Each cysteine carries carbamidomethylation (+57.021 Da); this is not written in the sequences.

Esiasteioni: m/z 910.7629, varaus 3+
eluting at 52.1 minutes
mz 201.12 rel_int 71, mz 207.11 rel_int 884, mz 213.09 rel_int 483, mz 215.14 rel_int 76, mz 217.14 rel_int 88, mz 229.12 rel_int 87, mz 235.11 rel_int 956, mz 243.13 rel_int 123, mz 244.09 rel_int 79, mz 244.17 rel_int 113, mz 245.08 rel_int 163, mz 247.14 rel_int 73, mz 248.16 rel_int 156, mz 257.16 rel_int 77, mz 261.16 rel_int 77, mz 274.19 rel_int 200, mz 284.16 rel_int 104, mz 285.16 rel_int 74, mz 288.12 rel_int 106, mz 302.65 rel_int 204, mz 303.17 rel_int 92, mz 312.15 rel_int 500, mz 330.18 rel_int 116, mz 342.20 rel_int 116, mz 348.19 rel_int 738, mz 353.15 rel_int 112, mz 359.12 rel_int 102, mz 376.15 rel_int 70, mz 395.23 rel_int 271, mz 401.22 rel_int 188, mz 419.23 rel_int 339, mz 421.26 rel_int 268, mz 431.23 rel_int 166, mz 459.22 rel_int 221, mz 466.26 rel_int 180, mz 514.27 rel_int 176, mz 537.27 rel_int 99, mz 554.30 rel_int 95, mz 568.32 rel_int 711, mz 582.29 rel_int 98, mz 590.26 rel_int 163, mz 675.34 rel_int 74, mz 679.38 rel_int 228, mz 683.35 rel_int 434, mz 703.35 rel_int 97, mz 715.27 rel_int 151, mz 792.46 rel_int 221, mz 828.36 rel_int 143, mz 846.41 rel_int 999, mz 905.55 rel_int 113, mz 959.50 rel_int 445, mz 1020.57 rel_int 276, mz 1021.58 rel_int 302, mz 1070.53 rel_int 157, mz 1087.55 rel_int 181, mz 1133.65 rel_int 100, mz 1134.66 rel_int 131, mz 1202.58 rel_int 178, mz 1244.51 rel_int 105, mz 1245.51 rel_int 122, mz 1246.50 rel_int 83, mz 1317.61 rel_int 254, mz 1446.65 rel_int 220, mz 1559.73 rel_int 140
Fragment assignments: y(2) 274.19, y(3) 421.26, y(4) 568.32, y(5) 683.35, y(6) 846.41, y(7) 959.50, y(8) 1087.55, y(9) 1202.58, y(10) 1317.61, y(11) 1446.65, y(12) 1559.73, b(2) 235.11, b(3) 348.19, b(4) 419.23, b(5) 582.29, y(2)-NH3 257.16, y(8)-NH3 1070.53, b(3)-H2O 330.18, b(4)-H2O 401.22, a(2) 207.11, a(5) 554.30, internal-PD 213.09, internal-LE-CO 215.14, internal-LE 243.13, internal-DQ 244.09, internal-ED 245.08, internal-VF 247.14, internal-FL 261.16, internal-PDV 312.15, internal-DDQ 359.12, internal-YPD 376.15, internal-PDVF 459.22, internal-PDVFM 590.26, internal-PDVFML 703.35
Putative IDs:
#1 SFLAYPDVFMLEDDQLYDFFVR [very high]
Modifications: none | Calculated mass: 2729.2723 Da | Precursor error: -2.0 ppm | Intensity explained: 70% | Bond coverage: 15 of 21 | Protein: dihydropyrimidinase (EmuJ_000953400, A0A068YBB3) | Protein's organism: Echinococcus multilocularis | Precursor neutral mass: 2729.267 Da | Residues whose order the peaks leave open: S1-F2, P6-M10, V21-R22

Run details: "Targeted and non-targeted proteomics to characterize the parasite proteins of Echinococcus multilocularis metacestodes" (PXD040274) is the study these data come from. The biological source of the sample is Echinococcus multilocularis. The sample: material: metacestode vesicle tissue; method: nanoLC C18, Q Exactive, data-dependent label-free. Digestion was done with trypsin. Fragmented using HCD.